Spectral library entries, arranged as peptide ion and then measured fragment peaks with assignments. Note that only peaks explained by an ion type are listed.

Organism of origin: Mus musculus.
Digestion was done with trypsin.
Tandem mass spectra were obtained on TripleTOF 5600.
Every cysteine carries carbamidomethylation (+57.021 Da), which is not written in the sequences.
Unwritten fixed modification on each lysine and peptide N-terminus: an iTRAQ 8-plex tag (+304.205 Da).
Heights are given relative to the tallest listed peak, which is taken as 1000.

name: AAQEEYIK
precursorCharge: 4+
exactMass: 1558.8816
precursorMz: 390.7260
peakList:
  - [102.055, 96, "imm(E)"]
  - [136.076, 902, "imm(Y)"]
  - [305.210, 143, "whole tag"]
  - [376.250, 1000, "b1"]
  - [447.287, 358, "b2"]
  - [451.315, 835, "y1"]
  - [564.394, 72, "y2"]
  - [575.339, 254, "b3"]
  - [704.385, 147, "b4"]
  - [833.440, 135, "b5"]
Reliability: 99%

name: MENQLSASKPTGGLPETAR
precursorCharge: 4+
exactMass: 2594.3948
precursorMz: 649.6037
peakList:
  - [175.116, 121, "y1"]
  - [347.202, 146, "y3"]
  - [408.252, 94, "a1"]
  - [436.250, 612, "b1"]
  - [537.302, 97, "a2"]
  - [556.276, 109, "y5-NH3"]
  - [565.296, 364, "b2"]
  - [573.303, 286, "y5"]
  - [679.349, 187, "b3"]
  - [743.406, 71, "y7"]
  - [790.365, 73, "b4-NH3"]
  - [800.419, 119, "y8"]
  - [807.398, 372, "b4"]
  - [901.490, 89, "y9"]
  - [980.518, 86, "y10-H2O"]
  - [998.532, 1000, "y10"]
  - [1675.932, 155, "y14"]
Reliability: 99%

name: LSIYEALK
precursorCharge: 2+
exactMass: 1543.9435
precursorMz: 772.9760
peakList:
  - [136.077, 52, "imm(Y)"]
  - [305.212, 119, "whole tag"]
  - [418.293, 205, "b1"]
  - [451.318, 194, "y1"]
  - [487.310, 88, "b2-H2O"]
  - [505.325, 117, "b2"]
  - [564.395, 65, "y2"]
  - [600.399, 78, "b3-H2O"]
  - [618.407, 103, "b3"]
  - [781.469, 70, "b4"]
  - [910.529, 50, "b5"]
  - [927.547, 83, "y5"]
  - [981.557, 80, "b6"]
  - [1094.645, 78, "b7"]
  - [1127.664, 107, "y7"]
  - [1544.946, 1000, "precursor"]
Reliability: 99%

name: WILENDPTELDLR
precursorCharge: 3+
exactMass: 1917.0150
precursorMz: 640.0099
peakList:
  - [158.092, 70, "y1-NH3"]
  - [159.091, 64, "imm(W)"]
  - [171.113, 68, "int PT-CO"]
  - [175.119, 251, "y1"]
  - [181.098, 68, "int PT-H2O"]
  - [199.107, 58, "int PT"]
  - [215.139, 79, "int LE-CO"]
  - [229.117, 149, "int LD"]
  - [243.134, 100, "int LE"]
  - [271.177, 74, "y2-NH3"]
  - [288.203, 1000, "y2"]
  - [403.230, 69, "y3"]
  - [463.297, 303, "a1"]
  - [491.287, 938, "b1"]
  - [516.315, 177, "y4"]
  - [556.261, 99, "int PTELD"]
  - [576.378, 104, "a2"]
  - [604.376, 660, "b2"]
  - [627.352, 59, "y5-H2O"]
  - [645.354, 201, "y5"]
  - [717.452, 150, "b3"]
  - [746.404, 360, "y6"]
  - [825.445, 166, "y7-H2O"]
  - [843.459, 979, "y7"]
  - [846.493, 64, "b4"]
  - [1075.570, 108, "b6"]
Reliability: 99%

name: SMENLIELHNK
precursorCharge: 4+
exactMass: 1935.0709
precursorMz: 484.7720
peakList:
  - [102.053, 191, "imm(E)"]
  - [110.070, 1000, "imm(H)"]
  - [305.211, 316, "whole tag"]
  - [392.238, 628, "b1"]
  - [451.314, 776, "y1"]
  - [523.279, 384, "b2"]
  - [565.354, 672, "y2"]
  - [652.323, 346, "b3"]
  - [685.393, 301, "y3-NH3"]
  - [702.422, 413, "y3"]
  - [766.368, 470, "b4"]
Reliability: 99%

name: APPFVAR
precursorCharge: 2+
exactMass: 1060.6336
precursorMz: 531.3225
peakList:
  - [158.092, 81, "y1-NH3"]
  - [175.120, 216, "y1"]
  - [305.211, 65, "whole tag"]
  - [348.250, 73, "a1"]
  - [376.249, 517, "b1"]
  - [512.286, 109, "int PPFVA"]
  - [589.348, 212, "y5"]
  - [669.368, 128, "y6-NH3"]
  - [686.399, 1000, "y6"]
  - [1061.639, 740, "precursor"]
Reliability: 90%